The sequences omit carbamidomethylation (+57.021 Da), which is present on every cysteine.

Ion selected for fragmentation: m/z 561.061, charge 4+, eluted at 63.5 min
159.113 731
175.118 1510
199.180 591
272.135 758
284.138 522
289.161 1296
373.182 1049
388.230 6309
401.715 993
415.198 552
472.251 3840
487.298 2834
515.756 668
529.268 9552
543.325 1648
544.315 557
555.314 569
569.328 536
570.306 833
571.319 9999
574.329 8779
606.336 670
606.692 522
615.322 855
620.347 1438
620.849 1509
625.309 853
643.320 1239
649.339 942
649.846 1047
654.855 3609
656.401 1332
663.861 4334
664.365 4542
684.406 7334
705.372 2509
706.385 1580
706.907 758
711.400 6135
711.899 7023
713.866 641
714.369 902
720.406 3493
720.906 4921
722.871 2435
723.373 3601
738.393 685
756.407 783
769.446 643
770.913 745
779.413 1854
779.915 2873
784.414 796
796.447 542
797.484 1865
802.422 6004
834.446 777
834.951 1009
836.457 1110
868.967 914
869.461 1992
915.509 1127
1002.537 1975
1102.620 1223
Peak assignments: 175.12: y1 +R; 289.16: y2 +N; 388.23: y3 +V; 487.30: y4 +V; 574.33: y5 +S; 705.37: y6 +M; 802.42: y7 +P; 401.72: y7^2+; 915.51: y8 +L; 1002.54: y9 +S; 570.31: y10^2+ +H; 649.34: y12^2+ +SA; 722.87: y13^2+ +F; 779.41: y14^2+ +L; 373.18: b3 +RSE; 472.25: b4 +V; 571.32: b5 +V; 684.41: b6 +I; 797.48: b7 +L; 1102.62: b10 +FSA; 620.35: b11^2+ +H; 663.86: b12^2+ +S; 720.41: b13^2+ +L; 834.45: b15^2+ +PM; 272.14: y2-NH3; 784.41: y7-H2O; 713.87: y13-H2O^2+; 654.86: b12-H2O^2+; 711.40: b13-H2O^2+; 711.90: b13-NH3^2+; 868.97: b16-H2O^2+; 869.46: b16-NH3^2+; 543.33: a5; 415.20: int(PMSV); 620.85: b11^2+ isotope; 649.85: y12^2+ isotope; 664.37: b12^2+ isotope; 714.37: y13-H2O^2+ isotope; 720.91: b13^2+ isotope; 723.37: y13^2+ isotope; 779.92: y14^2+ isotope; 834.95: b15^2+ isotope
What it could be:
#1 RSEVVILFSAHSLPMSVVNR, probability 99%
Elemental formula: C99H165N29O28S | Theoretical neutral mass: 2240.2100 Da | Intensity explained: 82% | Bond coverage: 16 of 19 | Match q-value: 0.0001 | Protein match: Ferrochelatase, mitochondrial (Fech, P22315) | Species: Mus musculus | Residues whose order the peaks leave open: R1-E3, S9-A10

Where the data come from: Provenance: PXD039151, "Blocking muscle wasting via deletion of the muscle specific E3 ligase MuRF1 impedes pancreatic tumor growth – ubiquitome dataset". Origin (species): Mus musculus. Conditions of this sample: material: tibialis anterior muscle (pooled); extract: diGly (K-ε-GG) ubiquitin remnant peptide enrichment. The sample was digested using trypsin. MS2 spectra: HCD, acquired on Orbitrap Fusion Lumos.